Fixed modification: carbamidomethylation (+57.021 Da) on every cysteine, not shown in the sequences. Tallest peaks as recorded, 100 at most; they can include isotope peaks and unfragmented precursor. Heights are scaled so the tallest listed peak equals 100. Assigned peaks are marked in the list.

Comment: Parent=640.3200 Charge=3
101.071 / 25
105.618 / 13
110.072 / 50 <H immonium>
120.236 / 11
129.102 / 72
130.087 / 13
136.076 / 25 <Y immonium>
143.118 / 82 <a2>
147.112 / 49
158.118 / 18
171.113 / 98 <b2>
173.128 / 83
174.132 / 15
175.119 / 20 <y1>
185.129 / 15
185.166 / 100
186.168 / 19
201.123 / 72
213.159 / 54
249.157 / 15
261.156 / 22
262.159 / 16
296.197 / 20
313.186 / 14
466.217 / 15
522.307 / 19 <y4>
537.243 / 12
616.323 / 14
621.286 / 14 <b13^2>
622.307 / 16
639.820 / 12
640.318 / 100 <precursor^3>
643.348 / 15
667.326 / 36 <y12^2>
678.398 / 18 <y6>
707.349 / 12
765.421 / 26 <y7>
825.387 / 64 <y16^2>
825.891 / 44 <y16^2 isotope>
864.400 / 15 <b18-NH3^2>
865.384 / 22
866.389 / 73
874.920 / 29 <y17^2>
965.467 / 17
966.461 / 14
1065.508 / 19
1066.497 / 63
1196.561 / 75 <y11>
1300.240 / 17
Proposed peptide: VAVTGGTHGNEMSGVYLAR, probability 90%
PTMs: none | Elemental formula: C81H131N25O27S | Precursor mass error: +0.8 ppm | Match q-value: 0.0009 | Organism: Homo sapiens | Neutral mass: 1917.938 Da | Stretches of unproven order: V1-A2, T4-T7, G9-M12, G14-V15, Y16-A18

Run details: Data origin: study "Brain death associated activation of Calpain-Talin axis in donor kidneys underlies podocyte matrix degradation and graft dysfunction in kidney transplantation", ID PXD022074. This sample is of Homo sapiens origin. Experimental condition: run type: fraction series; material: kidney cortex biopsy, pooled; fraction: gel slice 16. Protein digestion was performed with trypsin. Acquisition instrument: Q Exactive HF.